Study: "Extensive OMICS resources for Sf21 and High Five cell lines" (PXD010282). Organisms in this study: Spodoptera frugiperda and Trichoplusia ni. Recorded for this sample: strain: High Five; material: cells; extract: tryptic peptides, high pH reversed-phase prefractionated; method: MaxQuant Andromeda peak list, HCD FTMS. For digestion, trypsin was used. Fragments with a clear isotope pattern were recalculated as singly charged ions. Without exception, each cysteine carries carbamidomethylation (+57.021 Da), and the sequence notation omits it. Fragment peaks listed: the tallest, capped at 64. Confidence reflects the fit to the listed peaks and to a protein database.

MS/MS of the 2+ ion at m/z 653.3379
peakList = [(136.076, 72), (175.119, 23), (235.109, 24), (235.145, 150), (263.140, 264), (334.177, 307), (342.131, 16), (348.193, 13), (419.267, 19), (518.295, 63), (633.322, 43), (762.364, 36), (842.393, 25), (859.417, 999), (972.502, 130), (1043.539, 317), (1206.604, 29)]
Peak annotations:
* 136.076 = imm. Y
* 175.119 = y1
* 235.109 = internal-YA
* 235.145 = a2
* 263.140 = b2
* 334.177 = b3
* 342.131 = internal-PED
* 348.193 = internal-YAL
* 518.295 = y4
* 633.322 = y5
* 762.364 = y6
* 842.393 = y7-NH3
* 859.417 = y7
* 972.502 = y8
* 1043.539 = y9
* 1206.604 = y10
Leading candidate: VYALPEDITER
Certainty: high, 99%
Elemental formula: C58H92N14O20
Calculated monoisotopic mass: 1304.6612 Da
Precursor mass error: +0.0 ppm
Matched intensity: 99%
Neutral mass: 1304.661 Da